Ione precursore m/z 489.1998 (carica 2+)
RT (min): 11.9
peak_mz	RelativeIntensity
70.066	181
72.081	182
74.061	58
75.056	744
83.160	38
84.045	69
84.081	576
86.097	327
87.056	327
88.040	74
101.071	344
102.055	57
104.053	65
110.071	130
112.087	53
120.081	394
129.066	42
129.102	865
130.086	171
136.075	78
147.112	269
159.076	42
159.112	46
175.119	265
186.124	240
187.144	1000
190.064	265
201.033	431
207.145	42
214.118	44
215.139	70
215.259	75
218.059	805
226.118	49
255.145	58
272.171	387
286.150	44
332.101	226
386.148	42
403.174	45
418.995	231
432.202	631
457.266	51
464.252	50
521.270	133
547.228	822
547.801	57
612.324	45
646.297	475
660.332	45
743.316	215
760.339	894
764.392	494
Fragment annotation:
760.339  y6
547.228  y4
218.059  b2
432.202  y3
646.297  y5
272.171  y2
87.056  immonium N
175.119  y1
190.064  a2
186.124  internal NV-CO
332.101  b3
743.316  y6-NH3
72.081  immonium V
70.066  immonium P
88.040  immonium D
255.145  y2-NH3
112.087  immonium R-NH3
214.118  internal NV
Match: GC[+57.0215]NVDC[+57.0215]PR
Match confidence: high, 99%
PTMs: carbamidomethylation on C2 and carbamidomethylation on C6 | Monoisotopic mass: 976.3855 Da | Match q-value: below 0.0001 | From protein: glutamine--fructose-6-phosphate transaminase (isomerizing) (100122547, A0A7M7IND0)

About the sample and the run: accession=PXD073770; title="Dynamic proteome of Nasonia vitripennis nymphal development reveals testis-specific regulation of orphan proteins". Species of origin: Nasonia vitripennis. Digestion of the proteins employed trypsin. Recorded on Q Exactive HF.